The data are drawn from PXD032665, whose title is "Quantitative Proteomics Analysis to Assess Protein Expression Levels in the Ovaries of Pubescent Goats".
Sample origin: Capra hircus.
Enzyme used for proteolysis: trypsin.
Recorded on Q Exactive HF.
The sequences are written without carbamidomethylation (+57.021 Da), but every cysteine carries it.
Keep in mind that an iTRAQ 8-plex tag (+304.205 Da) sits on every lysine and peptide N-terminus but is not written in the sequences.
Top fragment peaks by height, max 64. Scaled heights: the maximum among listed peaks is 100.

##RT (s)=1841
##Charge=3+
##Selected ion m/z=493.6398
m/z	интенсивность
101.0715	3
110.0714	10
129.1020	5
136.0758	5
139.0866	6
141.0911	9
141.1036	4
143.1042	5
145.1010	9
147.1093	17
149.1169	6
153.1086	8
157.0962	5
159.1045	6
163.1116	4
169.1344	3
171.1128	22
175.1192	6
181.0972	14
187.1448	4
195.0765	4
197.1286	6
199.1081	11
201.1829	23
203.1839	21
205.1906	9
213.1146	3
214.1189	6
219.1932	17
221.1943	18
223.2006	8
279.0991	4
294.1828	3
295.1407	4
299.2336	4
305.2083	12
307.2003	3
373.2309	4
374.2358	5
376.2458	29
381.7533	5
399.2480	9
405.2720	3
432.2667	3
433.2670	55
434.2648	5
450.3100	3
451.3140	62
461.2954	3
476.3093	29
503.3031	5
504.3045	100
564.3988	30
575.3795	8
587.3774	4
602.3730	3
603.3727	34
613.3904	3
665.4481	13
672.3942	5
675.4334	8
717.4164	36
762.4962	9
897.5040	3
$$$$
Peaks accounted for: y1 +K (451.3140); y2 +I (564.3988); y3 +T (665.4481); y4 +P (762.4962); y4²⁺ (381.7533); b1 +A (376.2458); b2 +G (433.2670); b3 +A (504.3045); b4 +V (603.3727); b5 +N (717.4164); b7-H2O (897.5040); a2 (405.2720); a3 (476.3093); a4 (575.3795); internal AV (171.1128); internal PT-H2O (181.0972); internal PT (199.1081); internal VN (214.1189); tag ion (305.2083)
Assignment: AGAVNPTIK
Posterior probability: 0.99
Chemical formula: C52[13C]14H115N17[15N]2O18
Calculated mass: 1477.9078 Da
Explained intensity: 61%
Cleavages seen: 8 of 8
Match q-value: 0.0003
Neutral mass: 1477.898 Da
Order taken from the database: none